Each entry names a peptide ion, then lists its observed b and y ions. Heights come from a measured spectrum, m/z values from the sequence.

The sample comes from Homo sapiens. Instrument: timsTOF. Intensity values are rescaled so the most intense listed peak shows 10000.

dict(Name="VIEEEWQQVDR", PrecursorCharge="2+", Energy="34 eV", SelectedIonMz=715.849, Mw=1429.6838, peakList=[(213.160, 1500, "b2+"), (290.146, 3140, "y2+"), (342.202, 547, "b3+"), (389.214, 3313, "y3+"), (471.245, 3953, "b4+"), (517.273, 6719, "y4+"), (600.288, 5015, "b5+"), (645.331, 5781, "y5+"), (786.367, 1937, "b6+"), (831.411, 10000, "y6+"), (914.425, 1875, "b7+"), (960.453, 5596, "y7+"), (1042.484, 1296, "b8+"), (1089.496, 2827, "y8+"), (1141.552, 516, "b9+"), (1218.539, 5142, "y9+"), (1331.623, 1390, "y10+")])

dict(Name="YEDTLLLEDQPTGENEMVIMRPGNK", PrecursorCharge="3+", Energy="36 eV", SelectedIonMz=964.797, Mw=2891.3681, peakList=[(408.140, 8188, "b3+"), (408.231, 7393, "y7++"), (571.331, 6016, "y5+"), (622.272, 6377, "b5+"), (702.372, 5723, "y6+"), (735.356, 10000, "b6+"), (815.456, 5073, "y7+"), (836.911, 6958, "y15++"), (848.440, 7900, "b7+"), (958.454, 3767, "y17++"), (977.483, 3333, "b8+"), (1022.975, 8623, "y18++"), (1079.517, 9204, "y19++"), (1136.059, 3840, "y20++"), (1300.638, 3623, "y23++")])

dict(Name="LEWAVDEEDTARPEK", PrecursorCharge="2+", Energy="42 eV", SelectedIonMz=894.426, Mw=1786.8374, peakList=[(276.155, 3433, "y2+"), (373.208, 3735, "y3+"), (429.213, 10000, "b3+"), (500.250, 3494, "b4+"), (529.309, 7227, "y4+"), (701.394, 3555, "y6+"), (714.346, 4700, "b6+"), (843.388, 1747, "b7+"), (1074.506, 3252, "y9+"), (1087.458, 1989, "b9+"), (1189.533, 1868, "y10+"), (1288.602, 3071, "y11+"), (1359.639, 2891, "y12+"), (1415.644, 2048, "b12+")])

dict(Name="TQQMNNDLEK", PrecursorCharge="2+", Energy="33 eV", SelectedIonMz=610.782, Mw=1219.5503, peakList=[(230.114, 2600, "b2+"), (276.155, 2417, "y2+"), (358.172, 3296, "b3+"), (389.239, 2051, "y3+"), (489.213, 3149, "b4+"), (504.266, 6592, "y4+"), (618.309, 3296, "y5+"), (717.298, 1392, "b6+"), (732.352, 4688, "y6+"), (863.393, 9854, "y7+"), (945.409, 3223, "b8+"), (991.451, 10000, "y8+")])

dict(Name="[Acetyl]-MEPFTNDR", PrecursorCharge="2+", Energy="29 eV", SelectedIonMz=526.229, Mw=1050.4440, peakList=[(290.146, 8223, "y2+"), (404.189, 4602, "y3+"), (505.237, 10000, "y4+"), (652.305, 7793, "y5+"), (749.358, 6748, "y6+"), (878.400, 3435, "y7+")])

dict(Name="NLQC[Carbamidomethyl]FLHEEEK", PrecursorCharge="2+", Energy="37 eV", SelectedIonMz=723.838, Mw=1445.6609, peakList=[(228.134, 7212, "b2+"), (276.155, 7949, "y2+"), (356.193, 7461, "b3+"), (405.198, 3196, "y3+"), (516.224, 5493, "b4+"), (534.241, 10000, "y4+"), (663.292, 8525, "b5+"), (671.299, 9019, "y5+"), (776.376, 4099, "b6+"), (784.384, 4590, "y6+"), (913.435, 4753, "b7+"), (931.452, 4590, "y7+"), (1042.477, 6230, "b8+"), (1091.483, 8936, "y8+"), (1171.520, 5244, "b9+"), (1219.541, 3196, "y9+"), (1300.563, 5000, "b10+")])

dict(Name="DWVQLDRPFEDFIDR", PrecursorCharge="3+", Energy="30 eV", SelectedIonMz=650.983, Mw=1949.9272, peakList=[(302.114, 9238, "b2+"), (401.182, 6650, "b3+"), (519.748, 2842, "y8++"), (550.298, 3604, "y4+"), (597.799, 6499, "y9++"), (655.312, 5889, "y10++"), (665.325, 4417, "y5+"), (711.854, 10000, "y11++"), (757.352, 4670, "b6+"), (775.884, 4619, "y12++"), (794.368, 2793, "y6+"), (825.418, 5786, "y13++"), (941.436, 2437, "y7+"), (1038.489, 3806, "y8+")])

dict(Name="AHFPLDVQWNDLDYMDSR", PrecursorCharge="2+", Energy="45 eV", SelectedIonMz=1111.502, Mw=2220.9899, peakList=[(262.151, 10000, "y2+"), (356.172, 6729, "b3+"), (377.178, 5273, "y3+"), (671.282, 3635, "y5+"), (681.336, 3364, "b6+"), (780.404, 3818, "b7+"), (786.309, 2637, "y6+"), (899.393, 5908, "y7+"), (908.462, 7363, "b8+"), (1436.696, 7363, "b12+"), (1541.669, 4727, "y12+"), (1551.723, 4546, "b13+")])

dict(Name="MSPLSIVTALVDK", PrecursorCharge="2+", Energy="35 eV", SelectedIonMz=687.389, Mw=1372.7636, peakList=[(219.080, 3369, "b2+"), (316.133, 3369, "b3+"), (361.208, 4907, "y3+"), (429.217, 3369, "b4+"), (474.292, 1941, "y4+"), (516.249, 2966, "b5+"), (545.329, 6851, "y5+"), (629.333, 3296, "b6+"), (646.377, 5200, "y6+"), (728.401, 2454, "b7+"), (745.445, 4358, "y7+"), (858.529, 7837, "y8+"), (900.486, 3186, "b9+"), (945.562, 10000, "y9+"), (1013.570, 3442, "b10+"), (1058.646, 4431, "y10+"), (1112.638, 1831, "b11+"), (1155.698, 2527, "y11+"), (1227.665, 2014, "b12+"), (1242.730, 1721, "y12+")])

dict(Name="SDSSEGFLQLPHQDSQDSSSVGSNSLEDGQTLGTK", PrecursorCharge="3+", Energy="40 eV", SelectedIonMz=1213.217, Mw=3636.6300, peakList=[(506.173, 3740, "b5+"), (704.394, 10000, "y7+"), (823.347, 4963, "b8+"), (951.405, 4390, "b9+"), (1005.467, 5034, "y20++"), (1064.490, 6548, "b10+"), (1408.152, 4893, "y27++"), (1410.116, 4460, "b27++"), (1426.660, 2302, "b13+")])